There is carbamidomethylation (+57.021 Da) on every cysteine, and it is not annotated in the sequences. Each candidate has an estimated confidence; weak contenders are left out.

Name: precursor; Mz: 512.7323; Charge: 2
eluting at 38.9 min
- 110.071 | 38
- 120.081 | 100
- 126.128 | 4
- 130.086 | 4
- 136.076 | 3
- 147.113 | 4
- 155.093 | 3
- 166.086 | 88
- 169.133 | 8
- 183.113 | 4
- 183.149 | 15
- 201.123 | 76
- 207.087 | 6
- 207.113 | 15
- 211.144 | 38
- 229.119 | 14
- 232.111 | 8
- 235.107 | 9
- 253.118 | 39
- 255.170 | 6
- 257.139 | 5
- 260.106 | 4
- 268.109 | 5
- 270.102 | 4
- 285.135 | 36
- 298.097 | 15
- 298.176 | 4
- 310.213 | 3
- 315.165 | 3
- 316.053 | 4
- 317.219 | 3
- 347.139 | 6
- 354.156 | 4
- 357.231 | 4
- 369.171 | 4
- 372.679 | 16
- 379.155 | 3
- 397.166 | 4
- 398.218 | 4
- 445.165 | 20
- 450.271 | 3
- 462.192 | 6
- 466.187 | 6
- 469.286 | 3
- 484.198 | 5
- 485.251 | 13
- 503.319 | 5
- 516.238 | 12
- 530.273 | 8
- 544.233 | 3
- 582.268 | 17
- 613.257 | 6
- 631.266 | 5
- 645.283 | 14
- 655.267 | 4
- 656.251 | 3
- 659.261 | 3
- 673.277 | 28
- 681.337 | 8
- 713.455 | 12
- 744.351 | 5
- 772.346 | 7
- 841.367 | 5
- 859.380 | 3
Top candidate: unassigned
Precursor neutral mass: 1023.450 Da

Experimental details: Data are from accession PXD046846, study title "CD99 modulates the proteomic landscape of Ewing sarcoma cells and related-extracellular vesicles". The analysed material came from Homo sapiens. Recorded for this sample: strain: TC-71; material: extracellular vesicles from cell culture medium; health: Ewing sarcoma; medium: IMDM with 10% vesicle-depleted fetal bovine serum; time: 24 h conditioning; extract: RIPA lysate, tryptic digest. Cleaved with trypsin. Measurements were performed with Q Exactive as the instrument.